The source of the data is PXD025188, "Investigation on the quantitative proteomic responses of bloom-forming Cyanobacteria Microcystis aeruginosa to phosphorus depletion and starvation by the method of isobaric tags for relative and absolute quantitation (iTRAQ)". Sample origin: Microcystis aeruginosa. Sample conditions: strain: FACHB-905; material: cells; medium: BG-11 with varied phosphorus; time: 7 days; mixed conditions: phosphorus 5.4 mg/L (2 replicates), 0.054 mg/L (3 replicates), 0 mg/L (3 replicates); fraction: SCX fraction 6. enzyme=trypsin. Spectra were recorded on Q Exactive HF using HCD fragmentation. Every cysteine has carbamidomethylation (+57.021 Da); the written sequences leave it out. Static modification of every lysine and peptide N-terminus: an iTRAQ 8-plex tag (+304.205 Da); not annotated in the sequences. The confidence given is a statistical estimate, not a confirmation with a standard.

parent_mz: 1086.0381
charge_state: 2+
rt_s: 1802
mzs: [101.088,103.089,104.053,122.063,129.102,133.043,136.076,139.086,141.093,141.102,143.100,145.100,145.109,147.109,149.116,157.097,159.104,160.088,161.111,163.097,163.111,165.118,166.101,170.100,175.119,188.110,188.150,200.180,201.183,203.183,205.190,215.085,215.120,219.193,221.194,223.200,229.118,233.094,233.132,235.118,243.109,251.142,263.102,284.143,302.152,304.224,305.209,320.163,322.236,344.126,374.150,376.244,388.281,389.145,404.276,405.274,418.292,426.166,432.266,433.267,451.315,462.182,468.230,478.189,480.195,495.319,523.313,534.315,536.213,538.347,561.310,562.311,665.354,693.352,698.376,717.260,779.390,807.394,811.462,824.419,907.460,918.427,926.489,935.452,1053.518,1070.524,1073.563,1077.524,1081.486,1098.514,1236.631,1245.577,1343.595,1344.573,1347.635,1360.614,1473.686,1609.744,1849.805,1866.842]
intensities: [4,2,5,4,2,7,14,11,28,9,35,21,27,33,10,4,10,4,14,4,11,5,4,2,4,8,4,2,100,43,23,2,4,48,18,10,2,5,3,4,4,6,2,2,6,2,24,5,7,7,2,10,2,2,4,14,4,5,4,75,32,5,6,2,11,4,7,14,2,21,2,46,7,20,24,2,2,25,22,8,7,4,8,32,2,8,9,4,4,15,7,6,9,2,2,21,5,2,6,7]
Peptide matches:
  QEMNQYFDLCSK	confident
Precursor mass error: -1.5 ppm; Share of listed intensity explained: 43%; Bonds covered: 11 of 11; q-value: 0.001; Species: Microcystis aeruginosa; Precursor neutral mass: 2170.062 Da; Order not fixed by the main ion series: none
Peak identities: 433.267 -> b1, 562.311 -> b2, 451.315 -> y1, 935.452 -> b5, 807.394 -> b4, 698.376 -> y3, 305.209 -> whole tag, 811.462 -> y4, 1360.614 -> b8, 538.347 -> y2, 693.352 -> b3, 1098.514 -> b6, 136.076 -> immonium Y, 405.274 -> a1, 534.315 -> a2, 1073.563 -> y6, 1343.595 -> b8-NH3, 926.489 -> y5, 1070.524 -> a6, 665.354 -> a3, 133.043 -> immonium C(cam), 907.460 -> a5, 1236.631 -> y7, 1245.577 -> b7, 104.053 -> immonium M, 1473.686 -> b9, 426.166 -> internal YFD, 918.427 -> b5-NH3, 1081.486 -> b6-NH3, 1077.524 -> precursor-NH3 2+, 374.150 -> internal MNQ, 389.145 -> internal DLC, 536.213 -> internal FDLC, 1347.635 -> y8-NH3, 1609.744 -> y10